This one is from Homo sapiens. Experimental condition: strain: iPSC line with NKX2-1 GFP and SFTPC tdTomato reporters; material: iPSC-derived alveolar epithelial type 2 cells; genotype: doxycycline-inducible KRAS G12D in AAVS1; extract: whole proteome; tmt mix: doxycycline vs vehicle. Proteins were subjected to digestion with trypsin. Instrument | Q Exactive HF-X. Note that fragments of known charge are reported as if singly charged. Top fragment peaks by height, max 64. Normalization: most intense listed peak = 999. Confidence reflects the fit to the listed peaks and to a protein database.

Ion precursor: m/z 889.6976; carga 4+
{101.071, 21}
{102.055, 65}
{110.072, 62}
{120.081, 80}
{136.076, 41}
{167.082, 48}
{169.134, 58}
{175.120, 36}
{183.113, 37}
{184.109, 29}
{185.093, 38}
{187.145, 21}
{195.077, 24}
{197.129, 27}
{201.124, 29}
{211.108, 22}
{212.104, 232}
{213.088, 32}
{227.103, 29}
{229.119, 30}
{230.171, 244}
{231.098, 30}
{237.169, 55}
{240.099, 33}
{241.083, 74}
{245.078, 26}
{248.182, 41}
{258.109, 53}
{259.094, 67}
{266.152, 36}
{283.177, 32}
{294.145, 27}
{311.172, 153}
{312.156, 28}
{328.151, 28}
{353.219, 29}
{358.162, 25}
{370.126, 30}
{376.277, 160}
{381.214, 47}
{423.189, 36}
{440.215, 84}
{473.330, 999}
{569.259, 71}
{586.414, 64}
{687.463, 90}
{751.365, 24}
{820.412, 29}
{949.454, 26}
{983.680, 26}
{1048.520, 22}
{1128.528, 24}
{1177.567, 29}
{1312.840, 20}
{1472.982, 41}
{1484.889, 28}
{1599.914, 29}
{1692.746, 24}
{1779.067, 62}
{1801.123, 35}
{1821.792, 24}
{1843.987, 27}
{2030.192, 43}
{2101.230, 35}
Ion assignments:
473.330	y_2
230.171	tag ion
212.104	internal PN
376.277	y_1
311.172	internal VPN
687.463	y_4
440.215	internal PNVE
241.083	b_2-H2O
569.259	internal PNVEE
259.094	b_2
102.055	a_1
586.414	y_3
169.134	internal PV-CO
237.169	y_2++
258.109	internal EQ
167.082	internal PS-H2O
381.214	internal PSPV
185.093	internal PS
183.113	internal VT-H2O
240.099	internal EQ-H2O
370.126	b_3-H2O
231.098	a_2
229.119	internal DL
201.124	internal VT
227.103	internal EP
184.109	internal PN-CO
197.129	internal PV
245.078	internal ED
358.162	internal EDL
1692.746	b_12
1821.792	b_13
101.071	imm Q
Candidates:
#1 EEEQEDLTK[TMT6plex]DMDEPSPVPNVEEVTLPK[TMT6plex], 0.90
Modified residues: a TMT 6/10/11-plex tag on K9 and a TMT 6/10/11-plex tag on K27; Precursor mass error: +0.6 ppm; Matched intensity: 74%; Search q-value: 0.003; Taxon: Homo sapiens